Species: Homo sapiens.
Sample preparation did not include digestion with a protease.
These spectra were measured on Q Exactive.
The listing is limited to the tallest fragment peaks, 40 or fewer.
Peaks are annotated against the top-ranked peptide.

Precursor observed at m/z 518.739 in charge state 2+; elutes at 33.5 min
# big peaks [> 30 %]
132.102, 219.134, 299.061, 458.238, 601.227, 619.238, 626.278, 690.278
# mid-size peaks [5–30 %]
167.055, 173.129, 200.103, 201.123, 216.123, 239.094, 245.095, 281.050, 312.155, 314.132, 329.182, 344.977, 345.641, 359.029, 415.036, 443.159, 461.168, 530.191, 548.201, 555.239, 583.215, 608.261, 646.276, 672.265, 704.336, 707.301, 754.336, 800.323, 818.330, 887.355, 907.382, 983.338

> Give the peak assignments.
y1 = 132.102; int. AQ = 200.103; y2-H2O = 201.123; y2 = 219.134; b2 = 245.095; int. PSE = 314.132; y3-H2O = 329.182; b4-H2O = 443.159; b4 = 461.168; b5-H2O = 530.191; b5 = 548.201; b6-CH4SO = 555.239; b6-H2O = 601.227; b6 = 619.238; b7-CH4SO = 626.278; b7-H2O = 672.265; b7 = 690.278; b8-CH4SO = 754.336; b8-H2O = 800.323; b8 = 818.330; b9-H2O = 887.355

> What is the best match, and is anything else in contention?
M(+15.99)PSESAAQSL
Confidence in the match: 0.98

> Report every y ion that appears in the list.
y1 and y2.

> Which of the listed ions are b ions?
b2, b4, b5, b6, b7 and b8.

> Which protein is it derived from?
Pleiotropic regulator 1 (PLRG1, O43660), residues 117 to 126.

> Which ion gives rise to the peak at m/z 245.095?
m/z: 245.095 | Ion: b2 | Description: the first 2 residues (MP), charge 1+